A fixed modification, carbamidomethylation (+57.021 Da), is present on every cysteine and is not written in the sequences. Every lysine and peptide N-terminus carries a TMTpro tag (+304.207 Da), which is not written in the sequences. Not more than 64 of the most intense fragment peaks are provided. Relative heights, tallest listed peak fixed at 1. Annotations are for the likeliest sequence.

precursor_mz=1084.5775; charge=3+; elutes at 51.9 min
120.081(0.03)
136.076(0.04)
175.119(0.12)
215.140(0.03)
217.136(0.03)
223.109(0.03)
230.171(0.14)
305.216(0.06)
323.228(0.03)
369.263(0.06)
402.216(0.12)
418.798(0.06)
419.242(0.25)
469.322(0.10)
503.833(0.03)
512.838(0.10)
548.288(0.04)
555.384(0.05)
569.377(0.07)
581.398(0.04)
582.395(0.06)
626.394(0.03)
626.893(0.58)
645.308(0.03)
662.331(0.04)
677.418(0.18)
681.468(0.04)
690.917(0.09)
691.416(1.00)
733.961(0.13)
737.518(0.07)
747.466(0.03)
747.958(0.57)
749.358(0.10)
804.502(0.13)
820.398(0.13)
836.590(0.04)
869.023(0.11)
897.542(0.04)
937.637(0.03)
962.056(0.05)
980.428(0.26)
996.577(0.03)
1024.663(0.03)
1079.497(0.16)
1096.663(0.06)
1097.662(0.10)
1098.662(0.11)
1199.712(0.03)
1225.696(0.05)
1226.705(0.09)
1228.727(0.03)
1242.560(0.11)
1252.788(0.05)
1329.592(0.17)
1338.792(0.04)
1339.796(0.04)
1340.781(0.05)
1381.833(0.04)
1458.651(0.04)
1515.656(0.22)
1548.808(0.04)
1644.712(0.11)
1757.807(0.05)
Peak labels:
- 175.119: y1 +R
- 419.242: y3 +PF
- 548.288: y4 +E
- 662.331: y5 +N
- 749.358: y6 +S
- 820.398: y7 +A
- 980.428: y8 +C
- 1079.497: y9 +V
- 1242.560: y10 +Y
- 1329.592: y11 +S
- 1458.651: y12 +E
- 1515.656: y13 +G
- 1644.712: y14 +E
- 1757.807: y15 +L
- 737.518: b1 +K
- 369.263: b1++
- 836.590: b2 +V
- 418.798: b2++
- 937.637: b3 +T
- 469.322: b3++
- 1024.663: b4 +S
- 512.838: b4++
- 569.377: b5++ +L
- 1252.788: b6 +D
- 626.893: b6++
- 1381.833: b7 +E
- 691.416: b7++
- 747.958: b8++ +L
- 804.502: b9++ +L
- 869.023: b10++ +E
- 897.542: b11++ +G
- 962.056: b12++ +E
- 402.216: y3-NH3
- 645.308: y5-NH3
- 503.833: b4-H2O++
- 996.577: b13-H2O++
- 120.081: Imm-F
- 136.076: Imm-Y
- 305.216: intact tag
Match: KVTSLDELLEGESYVCASNEPFR (confidence 90%)
Mods: only the fixed ones
Chemical formula: C130[13C]14H229N31[15N]4O47S
Error: +13.2 ppm
Share of listed intensity explained: 77%
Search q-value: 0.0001
Taxon: Mus musculus

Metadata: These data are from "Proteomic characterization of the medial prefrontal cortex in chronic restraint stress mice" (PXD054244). Sampled organism(s): Mus musculus. Conditions of this sample: material: medial prefrontal cortex. The enzyme used for digestion was trypsin. Acquisition was done on Orbitrap Fusion Lumos.